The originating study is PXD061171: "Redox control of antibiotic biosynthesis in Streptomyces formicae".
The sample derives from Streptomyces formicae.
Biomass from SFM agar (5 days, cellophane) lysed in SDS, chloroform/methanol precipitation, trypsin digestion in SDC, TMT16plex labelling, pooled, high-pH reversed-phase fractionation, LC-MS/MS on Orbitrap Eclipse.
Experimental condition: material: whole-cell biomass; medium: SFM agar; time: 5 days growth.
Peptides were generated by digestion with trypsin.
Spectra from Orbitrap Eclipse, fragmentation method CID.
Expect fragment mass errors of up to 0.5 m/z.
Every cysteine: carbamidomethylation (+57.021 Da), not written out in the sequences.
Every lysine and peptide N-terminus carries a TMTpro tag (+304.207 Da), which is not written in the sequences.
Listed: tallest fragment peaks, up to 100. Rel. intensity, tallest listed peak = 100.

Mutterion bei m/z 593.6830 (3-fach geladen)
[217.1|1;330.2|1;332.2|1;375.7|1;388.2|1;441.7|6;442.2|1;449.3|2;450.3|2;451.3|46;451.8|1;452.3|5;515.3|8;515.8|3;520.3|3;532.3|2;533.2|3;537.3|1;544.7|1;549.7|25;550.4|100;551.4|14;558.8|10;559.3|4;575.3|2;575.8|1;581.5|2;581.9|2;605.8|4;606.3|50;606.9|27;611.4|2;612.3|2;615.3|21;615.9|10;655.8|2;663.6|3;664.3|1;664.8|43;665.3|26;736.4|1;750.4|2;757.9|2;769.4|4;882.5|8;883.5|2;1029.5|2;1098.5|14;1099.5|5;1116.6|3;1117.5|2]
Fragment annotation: 451.3 (y(1)) | 550.4 (y(2)) | 663.6 (y(3)) | 750.4 (y(4)) | 606.3 (b(2)) | 769.4 (b(3)) | 882.5 (b(4)) | 441.7 (b(4)²⁺) | 1029.5 (b(5)) | 515.3 (b(5)²⁺) | 1116.6 (b(6)) | 558.8 (b(6)²⁺) | 615.3 (b(7)²⁺) | 664.8 (b(8)²⁺) | 1098.5 (b(6)-H2O) | 549.7 (b(6)-H2O²⁺) | 551.4 (y(2) 13C) | 883.5 (b(4) 13C) | 1099.5 (b(6)-H2O 13C) | 1117.5 (b(6) 13C)
Top hit: WDYLFSIVK, probability 99%
Mods: only the fixed ones
Chemical formula: C75[13C]14H133N13[15N]4O20
Calculated monoisotopic mass: 1778.0264 Da
Cleavages seen: 7 of 8
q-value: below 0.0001
Order not shown by the fragments: W1-D2